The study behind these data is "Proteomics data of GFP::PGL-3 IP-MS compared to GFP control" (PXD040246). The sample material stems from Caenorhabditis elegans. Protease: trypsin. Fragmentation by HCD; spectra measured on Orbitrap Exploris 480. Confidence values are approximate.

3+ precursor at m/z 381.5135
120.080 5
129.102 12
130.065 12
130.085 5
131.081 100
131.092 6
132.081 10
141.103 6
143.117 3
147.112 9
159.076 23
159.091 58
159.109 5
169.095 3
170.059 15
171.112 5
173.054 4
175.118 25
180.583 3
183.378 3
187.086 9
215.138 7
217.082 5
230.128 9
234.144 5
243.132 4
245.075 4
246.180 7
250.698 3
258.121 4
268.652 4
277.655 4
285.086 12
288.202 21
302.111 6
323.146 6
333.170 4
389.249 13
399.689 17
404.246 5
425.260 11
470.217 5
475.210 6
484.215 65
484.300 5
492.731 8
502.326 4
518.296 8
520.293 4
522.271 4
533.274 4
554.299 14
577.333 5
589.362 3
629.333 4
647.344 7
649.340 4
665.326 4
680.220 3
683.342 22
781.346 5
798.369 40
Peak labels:
y1 +R: 175.118
y2 +I: 288.202
y3 +H: 425.260
y4 +E: 554.299
y4^2+: 277.655
y5 +E: 683.342
y6 +D: 798.369
y6^2+: 399.689
y7^2+ +W: 492.731
b2 +SA: 159.076
y4-H2O^2+: 268.652
y5-H2O: 665.326
y5-H2O^2+: 333.170
y6-NH3: 781.346
y7-NH3^2+: 484.215
a2: 131.081
int(DE-CO): 217.082
int(AW-CO): 230.128
int(DE): 245.075
int(AW): 258.121
int(WD): 302.111
W immonium: 159.091
Likeliest peptide: SAWDEEHIR
Assignment confidence: secure
Theoretical neutral mass: 1141.5152 Da; Precursor error: +3.0 ppm; Matched intensity: 65%; Protein: Arf-GAP domain-containing protein (git-1, Q19467); Species: Caenorhabditis elegans; Observed mass: 1141.519 Da